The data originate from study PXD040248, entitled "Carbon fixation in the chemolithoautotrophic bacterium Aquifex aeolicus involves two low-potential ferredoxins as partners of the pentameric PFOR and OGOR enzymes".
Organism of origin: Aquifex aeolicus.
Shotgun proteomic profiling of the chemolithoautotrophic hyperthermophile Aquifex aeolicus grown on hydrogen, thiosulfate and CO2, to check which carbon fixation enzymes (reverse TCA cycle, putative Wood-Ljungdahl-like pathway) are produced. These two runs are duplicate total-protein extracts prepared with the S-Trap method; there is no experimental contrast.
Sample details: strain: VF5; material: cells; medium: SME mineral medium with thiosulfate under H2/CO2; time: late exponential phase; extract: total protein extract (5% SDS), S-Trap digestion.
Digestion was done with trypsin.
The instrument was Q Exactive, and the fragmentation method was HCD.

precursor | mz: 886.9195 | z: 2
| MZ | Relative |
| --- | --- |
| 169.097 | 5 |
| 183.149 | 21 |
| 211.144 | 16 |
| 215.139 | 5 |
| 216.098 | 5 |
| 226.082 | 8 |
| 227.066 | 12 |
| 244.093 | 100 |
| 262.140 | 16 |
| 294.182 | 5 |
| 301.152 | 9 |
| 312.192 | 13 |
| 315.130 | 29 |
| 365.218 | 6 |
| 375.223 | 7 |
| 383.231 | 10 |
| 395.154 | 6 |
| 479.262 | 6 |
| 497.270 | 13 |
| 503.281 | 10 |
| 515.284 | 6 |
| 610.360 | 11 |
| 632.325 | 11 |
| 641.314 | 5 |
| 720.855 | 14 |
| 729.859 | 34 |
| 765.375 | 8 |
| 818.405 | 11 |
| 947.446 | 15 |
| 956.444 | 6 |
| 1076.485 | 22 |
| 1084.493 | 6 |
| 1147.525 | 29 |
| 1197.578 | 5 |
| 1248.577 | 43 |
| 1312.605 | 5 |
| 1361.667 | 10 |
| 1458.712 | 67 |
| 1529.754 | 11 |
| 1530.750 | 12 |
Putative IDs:
1) DQAPLTAEEWEQIDK (0.99)
Mods: none
Calculated mass: 1771.8265 Da
Precursor mass error: -1.1 ppm
Matched intensity: 89%
Bond coverage: 12 of 14
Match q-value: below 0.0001
From protein: Bacteriocin (aq_1760, O67639)
Position in protein: 7-21
Observed mass: 1771.824 Da
Residues whose order the peaks leave open: D1-Q2, D14-K15
Identified fragments: {"169.097": "AP internal", "183.149": "PL-CO internal", "211.144": "PL internal", "215.139": "LT internal", "216.098": "a2", "226.082": "b2-H2O", "227.066": "b2-NH3", "244.093": "b2", "262.140": "y2", "294.182": "PLT-H2O internal", "312.192": "PLT internal", "315.130": "b3", "375.223": "y3", "383.231": "APLT internal", "395.154": "b4-NH3", "503.281": "y4", "632.325": "y5", "641.314": "PLTAEE internal", "720.855": "y12-H2O²⁺", "729.859": "y12²⁺", "765.375": "y13²⁺", "818.405": "y6", "947.446": "y7", "1076.485": "y8", "1147.525": "y9", "1248.577": "y10", "1361.667": "y11", "1458.712": "y12", "1529.754": "y13", "1530.750": "y13 M+1"}